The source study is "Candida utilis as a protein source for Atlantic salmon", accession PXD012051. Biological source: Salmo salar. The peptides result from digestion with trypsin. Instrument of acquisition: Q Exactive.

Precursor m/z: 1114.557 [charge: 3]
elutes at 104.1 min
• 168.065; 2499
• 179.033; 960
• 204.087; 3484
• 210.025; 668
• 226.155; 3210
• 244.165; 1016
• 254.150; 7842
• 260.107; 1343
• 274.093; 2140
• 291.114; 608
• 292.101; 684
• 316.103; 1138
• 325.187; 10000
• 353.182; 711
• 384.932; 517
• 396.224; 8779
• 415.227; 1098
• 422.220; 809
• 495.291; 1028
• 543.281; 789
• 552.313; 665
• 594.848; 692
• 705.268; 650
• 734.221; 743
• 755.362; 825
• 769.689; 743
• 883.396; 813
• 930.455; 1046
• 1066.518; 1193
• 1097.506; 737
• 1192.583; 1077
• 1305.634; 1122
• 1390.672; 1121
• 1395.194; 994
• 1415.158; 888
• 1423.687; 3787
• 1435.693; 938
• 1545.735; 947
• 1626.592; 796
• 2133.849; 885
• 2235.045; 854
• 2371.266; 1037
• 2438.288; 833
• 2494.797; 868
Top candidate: [+26.0157]-VQAAVGPMTESLGEGQGQAAKDYIEELQGNPK, probability 40%
Neutral mass: 3340.649 Da
Fragment matches:
244.165 y2 +PK
415.227 y4 +GN
1305.634 y11
1066.518 y20^2
254.150 b2 +[+26.0157]-VQ
325.187 b3 +A
396.224 b4 +A
495.291 b5 +V
552.313 b6 +G
1415.158 y27-H2O^2
1435.693 b15-H2O
226.155 a2